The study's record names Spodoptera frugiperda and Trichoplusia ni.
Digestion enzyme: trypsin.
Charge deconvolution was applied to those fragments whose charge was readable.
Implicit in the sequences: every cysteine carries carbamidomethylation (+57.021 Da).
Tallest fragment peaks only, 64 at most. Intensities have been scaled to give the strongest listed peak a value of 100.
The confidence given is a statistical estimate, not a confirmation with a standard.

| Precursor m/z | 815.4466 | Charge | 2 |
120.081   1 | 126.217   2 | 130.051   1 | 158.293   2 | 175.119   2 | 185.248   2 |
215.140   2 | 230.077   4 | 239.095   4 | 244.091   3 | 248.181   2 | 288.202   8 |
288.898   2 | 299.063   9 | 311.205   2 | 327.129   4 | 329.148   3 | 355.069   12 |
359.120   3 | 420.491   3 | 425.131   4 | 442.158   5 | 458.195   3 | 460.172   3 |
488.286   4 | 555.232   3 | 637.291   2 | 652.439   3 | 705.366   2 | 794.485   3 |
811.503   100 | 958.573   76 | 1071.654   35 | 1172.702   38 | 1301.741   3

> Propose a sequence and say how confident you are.
VDNETLFPIIAELR (0.99)

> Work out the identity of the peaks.
120.081 [immonium F], 175.119 [y(1)], 215.140 [int(TL)], 230.077 [int(DN)], 244.091 [int(NE)], 288.202 [y(2)], 329.148 [b(3)], 359.120 [int(DNE)], 458.195 [b(4)], 488.286 [y(4)], 794.485 [y(7)-NH3], 811.503 [y(7)], 958.573 [y(8)], 1071.654 [y(9)], 1172.702 [y(10)], 1301.741 [y(11)]

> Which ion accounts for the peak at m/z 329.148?
The ion b(3) accounts for m/z 329.148: the first 3 residues (VDN), charge 1+.

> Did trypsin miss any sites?
Zero missed sites.

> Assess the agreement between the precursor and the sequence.
Calc. m/z 815.4460, error +0.8 ppm.

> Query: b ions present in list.
b3 and b4.